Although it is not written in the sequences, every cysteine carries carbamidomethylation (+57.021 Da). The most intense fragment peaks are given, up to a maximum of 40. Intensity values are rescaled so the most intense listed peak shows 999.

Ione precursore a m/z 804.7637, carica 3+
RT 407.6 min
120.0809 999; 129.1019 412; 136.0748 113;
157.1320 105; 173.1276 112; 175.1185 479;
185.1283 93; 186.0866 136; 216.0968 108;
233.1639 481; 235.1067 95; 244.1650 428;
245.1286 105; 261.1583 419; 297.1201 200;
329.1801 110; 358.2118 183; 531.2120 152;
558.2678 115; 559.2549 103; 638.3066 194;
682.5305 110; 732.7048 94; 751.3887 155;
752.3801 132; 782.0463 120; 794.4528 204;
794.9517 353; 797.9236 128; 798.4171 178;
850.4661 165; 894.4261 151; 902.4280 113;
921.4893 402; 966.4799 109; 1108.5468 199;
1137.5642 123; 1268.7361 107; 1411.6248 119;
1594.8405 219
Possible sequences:
1. IFATNISAPYLITLVKDDMMR (0.90)
PTMs: none; Elemental formula: C109H178N26O31S2; Calculated monoisotopic mass: 2411.2593 Da; Matched intensity: 40%; Bond coverage: 5 of 20; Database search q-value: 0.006; From protein: Adenosine kinase (TRIADDRAFT_50549, B3S1W1); Location: 192-212; Residues whose order the peaks leave open: I1-F2, A3-A8, P9-I12, T13-L14, V15-M20
Assignments: 120.0809 [Imm-F], 233.1639 [a2], 175.1185 [y1], 261.1583 [b2], 1594.8405 [y13], 1108.5468 [y9], 894.4261 [y7], 797.9236 [y13++], 136.0748 [Imm-Y], 329.1801 [internal TNI]

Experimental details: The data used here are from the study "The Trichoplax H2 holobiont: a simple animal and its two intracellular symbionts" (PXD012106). The specimen is from Trichoplax sp. H2. The digestion used trypsin. The peptide ions were fragmented by HCD; the mass spectrometer was Q Exactive.